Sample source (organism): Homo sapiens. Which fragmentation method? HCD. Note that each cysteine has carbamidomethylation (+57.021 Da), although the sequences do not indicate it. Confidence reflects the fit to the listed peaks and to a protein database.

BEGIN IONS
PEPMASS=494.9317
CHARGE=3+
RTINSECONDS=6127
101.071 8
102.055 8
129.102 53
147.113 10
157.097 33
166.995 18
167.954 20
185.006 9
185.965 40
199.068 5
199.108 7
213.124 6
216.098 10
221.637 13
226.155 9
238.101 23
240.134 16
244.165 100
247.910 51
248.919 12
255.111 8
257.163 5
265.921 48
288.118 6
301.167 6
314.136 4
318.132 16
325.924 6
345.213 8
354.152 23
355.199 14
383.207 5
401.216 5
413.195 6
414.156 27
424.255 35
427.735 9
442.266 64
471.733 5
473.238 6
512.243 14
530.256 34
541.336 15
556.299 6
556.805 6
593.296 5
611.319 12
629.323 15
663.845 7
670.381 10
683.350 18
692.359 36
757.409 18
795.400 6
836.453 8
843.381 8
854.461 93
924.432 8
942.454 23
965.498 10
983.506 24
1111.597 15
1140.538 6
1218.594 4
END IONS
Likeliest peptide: VGSQKEPSEVPTPK
How sure: 0.99
Not ruled out: nothing close
Modified residues: none
Matched intensity: 63%
Bonds covered: 12 of 13
Protein match: High mobility group protein HMG-I/HMG-Y (HMGA1, P17096)
Location: 42-55
Species: Homo sapiens
Order not fixed by the main ion series: S3-Q4
Annotated peaks:
147.113 → y1
244.165 → y2
345.213 → y3
442.266 → y4
221.637 → y4^2+
541.336 → y5
670.381 → y6
757.409 → y7
854.461 → y8
427.735 → y8^2+
983.506 → y9
1111.597 → y10
556.299 → y10^2+
663.845 → y12^2+
692.359 → y13^2+
157.097 → b2
629.323 → b6
942.454 → b9
471.733 → b9^2+
226.155 → y2-H2O
424.255 → y4-H2O
213.124 → y4-NH3^2+
836.453 → y8-H2O
965.498 → y9-H2O
683.350 → y13-H2O^2+
611.319 → b6-H2O
795.400 → b8-H2O
129.102 → a2
199.108 → PT internal
216.098 → SQ internal
257.163 → QK internal
314.136 → EPS internal
355.199 → KEP internal
401.216 → GSQK internal
473.238 → SQKE internal
101.071 → Imm-Q
102.055 → Imm-E
556.805 → y10^2+ isotope